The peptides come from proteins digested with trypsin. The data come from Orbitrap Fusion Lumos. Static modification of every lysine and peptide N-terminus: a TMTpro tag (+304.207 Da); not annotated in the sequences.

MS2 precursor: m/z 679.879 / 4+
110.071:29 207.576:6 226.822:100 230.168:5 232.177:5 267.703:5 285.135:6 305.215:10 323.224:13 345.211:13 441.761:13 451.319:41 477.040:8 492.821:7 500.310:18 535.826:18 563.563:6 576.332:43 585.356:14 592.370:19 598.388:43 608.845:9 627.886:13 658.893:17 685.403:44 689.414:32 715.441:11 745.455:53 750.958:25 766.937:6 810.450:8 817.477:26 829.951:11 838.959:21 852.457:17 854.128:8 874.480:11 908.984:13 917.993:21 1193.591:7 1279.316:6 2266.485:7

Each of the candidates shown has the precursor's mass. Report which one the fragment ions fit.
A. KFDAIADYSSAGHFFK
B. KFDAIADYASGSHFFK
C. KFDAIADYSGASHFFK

Candidate C, KFDAIADYSGASHFFK. b and y ions with a match: 12 for A, 12 for B and 14 for C.

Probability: 0.99
Annotation: 451.319 -> y1, 598.388 -> y2, 745.455 -> y3, 441.761 -> y4^2, 500.310 -> b3^2, 535.826 -> b4^2, 592.370 -> b5^2, 627.886 -> b6^2, 685.403 -> b7^2, 766.937 -> b8^2, 810.450 -> b9^2, 838.959 -> b10^2, 874.480 -> b11^2, 917.993 -> b12^2, 829.951 -> b10-H2O^2, 908.984 -> b12-H2O^2, 285.135 -> int HF, 110.071 -> imm H, 305.215 -> whole tag